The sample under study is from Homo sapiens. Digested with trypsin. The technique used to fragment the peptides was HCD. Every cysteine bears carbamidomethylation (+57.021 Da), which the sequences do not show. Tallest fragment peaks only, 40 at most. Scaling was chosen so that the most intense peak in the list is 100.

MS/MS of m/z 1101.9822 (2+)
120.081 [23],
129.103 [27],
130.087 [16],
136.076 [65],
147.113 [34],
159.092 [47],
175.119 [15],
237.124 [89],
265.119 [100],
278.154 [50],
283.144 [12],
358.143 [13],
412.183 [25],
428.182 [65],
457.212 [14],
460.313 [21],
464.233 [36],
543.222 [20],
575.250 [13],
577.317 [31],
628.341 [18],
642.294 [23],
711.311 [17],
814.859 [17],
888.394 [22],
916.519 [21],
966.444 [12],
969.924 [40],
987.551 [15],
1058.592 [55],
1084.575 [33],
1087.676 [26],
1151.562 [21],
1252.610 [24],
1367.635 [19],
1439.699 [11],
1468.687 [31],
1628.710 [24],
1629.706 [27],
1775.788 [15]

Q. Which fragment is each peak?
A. 147.113 is y1; 278.154 is y2; 464.233 is y3; 577.317 is y4; 966.444 is y7; 1151.562 is y9; 1252.610 is y10; 1367.635 is y11; 1468.687 is y12; 1628.710 is y13; 814.859 is y13^2; 1775.788 is y14; 888.394 is y14^2; 969.924 is y15^2; 265.119 is b2; 428.182 is b3; 575.250 is b4; 129.103 is y1-H2O; 130.087 is y1-NH3; 237.124 is a2; 120.081 is imm(F); 136.076 is imm(Y); 159.092 is imm(W); 1629.706 is y13 M+1

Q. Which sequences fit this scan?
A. {"TYYFCTDTGKEMELWMK": 0.99}

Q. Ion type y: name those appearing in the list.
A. y1, y2, y3, y4, y7, y9, y10, y11, y12, y13, y14 and y15.

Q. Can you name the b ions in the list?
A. b2, b3 and b4.